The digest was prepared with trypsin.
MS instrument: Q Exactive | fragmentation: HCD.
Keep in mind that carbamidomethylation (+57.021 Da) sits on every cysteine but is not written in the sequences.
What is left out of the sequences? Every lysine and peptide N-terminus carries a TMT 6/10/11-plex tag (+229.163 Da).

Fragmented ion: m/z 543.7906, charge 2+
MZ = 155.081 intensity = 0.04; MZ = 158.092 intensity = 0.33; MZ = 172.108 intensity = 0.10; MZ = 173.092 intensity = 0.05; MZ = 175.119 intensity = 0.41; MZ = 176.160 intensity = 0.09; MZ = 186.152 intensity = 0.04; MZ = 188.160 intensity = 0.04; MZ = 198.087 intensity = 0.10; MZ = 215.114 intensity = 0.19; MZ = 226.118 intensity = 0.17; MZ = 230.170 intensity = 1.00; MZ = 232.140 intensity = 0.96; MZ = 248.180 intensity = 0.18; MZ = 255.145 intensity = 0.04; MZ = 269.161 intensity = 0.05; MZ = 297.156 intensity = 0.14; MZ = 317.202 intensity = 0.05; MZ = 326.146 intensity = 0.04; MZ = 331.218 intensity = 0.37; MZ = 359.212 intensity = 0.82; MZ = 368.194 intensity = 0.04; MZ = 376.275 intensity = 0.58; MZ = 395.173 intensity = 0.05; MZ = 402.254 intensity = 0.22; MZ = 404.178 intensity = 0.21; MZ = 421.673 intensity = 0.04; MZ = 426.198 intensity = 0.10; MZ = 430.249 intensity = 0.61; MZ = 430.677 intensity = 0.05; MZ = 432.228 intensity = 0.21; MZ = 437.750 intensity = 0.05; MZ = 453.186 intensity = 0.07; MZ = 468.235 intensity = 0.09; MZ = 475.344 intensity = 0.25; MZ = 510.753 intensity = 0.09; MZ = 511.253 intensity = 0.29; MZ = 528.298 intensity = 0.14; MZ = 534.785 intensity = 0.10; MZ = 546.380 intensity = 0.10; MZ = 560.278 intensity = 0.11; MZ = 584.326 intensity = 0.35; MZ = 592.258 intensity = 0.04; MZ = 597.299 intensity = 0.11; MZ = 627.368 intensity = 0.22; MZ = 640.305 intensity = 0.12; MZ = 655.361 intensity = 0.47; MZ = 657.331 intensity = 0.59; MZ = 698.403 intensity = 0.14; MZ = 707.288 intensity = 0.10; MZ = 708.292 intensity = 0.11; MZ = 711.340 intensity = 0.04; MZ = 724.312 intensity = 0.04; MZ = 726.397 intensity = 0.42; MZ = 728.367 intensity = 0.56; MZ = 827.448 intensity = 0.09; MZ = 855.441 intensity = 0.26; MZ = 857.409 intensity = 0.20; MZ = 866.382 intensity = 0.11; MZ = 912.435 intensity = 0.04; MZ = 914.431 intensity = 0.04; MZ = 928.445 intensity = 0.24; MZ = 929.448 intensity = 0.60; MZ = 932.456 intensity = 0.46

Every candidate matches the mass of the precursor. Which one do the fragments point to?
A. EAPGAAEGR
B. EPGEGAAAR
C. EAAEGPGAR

A: EAPGAAEGR. Ion types: b and y; matched: 11 for A, 3 for B and 5 for C.

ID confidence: 0.99
Fragment annotation:
230.170	tag ion
232.140	y2
359.212	b1
430.249	b2
657.331	y7
728.367	y8
655.361	b5
726.397	b6
175.119	y1
331.218	a1
584.326	b4
158.092	y1-NH3
855.441	b7
402.254	a2
627.368	a5
215.114	y2-NH3
226.118	int APG
297.156	int APGA
698.403	a6
640.305	y7-NH3
560.278	y6
426.198	int PGAAE
534.785	precursor-H2O++
827.448	a7
155.081	int PG
711.340	y8-NH3